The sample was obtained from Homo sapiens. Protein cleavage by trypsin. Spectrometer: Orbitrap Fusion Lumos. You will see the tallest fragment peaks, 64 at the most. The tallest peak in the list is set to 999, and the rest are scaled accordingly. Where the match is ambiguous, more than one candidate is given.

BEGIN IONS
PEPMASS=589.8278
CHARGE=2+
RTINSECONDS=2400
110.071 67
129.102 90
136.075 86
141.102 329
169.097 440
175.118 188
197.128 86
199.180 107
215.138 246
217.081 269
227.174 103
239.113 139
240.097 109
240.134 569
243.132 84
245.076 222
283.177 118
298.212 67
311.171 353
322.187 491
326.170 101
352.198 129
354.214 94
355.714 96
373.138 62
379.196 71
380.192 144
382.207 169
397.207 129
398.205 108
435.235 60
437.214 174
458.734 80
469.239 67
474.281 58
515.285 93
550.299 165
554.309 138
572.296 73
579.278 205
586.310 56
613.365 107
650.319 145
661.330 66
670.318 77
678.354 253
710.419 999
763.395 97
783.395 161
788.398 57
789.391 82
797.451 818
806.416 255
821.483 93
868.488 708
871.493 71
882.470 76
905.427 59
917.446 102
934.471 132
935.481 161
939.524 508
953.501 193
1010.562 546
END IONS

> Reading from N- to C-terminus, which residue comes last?
R (arginine).

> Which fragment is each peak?
mz,ion
175.12,y1 +R
613.37,y5
710.42,y6 +P
355.71,y6(2+)
797.45,y7 +S
868.49,y8 +A
939.52,y9 +A
1010.56,y10 +A
554.31,y11(2+) +P
169.10,b2 +AP
240.13,b3 +A
311.17,b4 +A
382.21,b5 +A
469.24,b6 +S
141.10,a2
283.18,a4
354.21,a5
326.17,internal PEV
398.21,internal PAAAS

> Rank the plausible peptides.
- APAAASPPEVIR: near certain, 99%

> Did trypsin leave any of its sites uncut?
No missed sites.

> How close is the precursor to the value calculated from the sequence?
Expected m/z 589.8300; deviation -3.8 ppm.

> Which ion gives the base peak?
The ion y6 accounts for m/z 710.419: the last 6 residues (PPEVIR), charge 1+.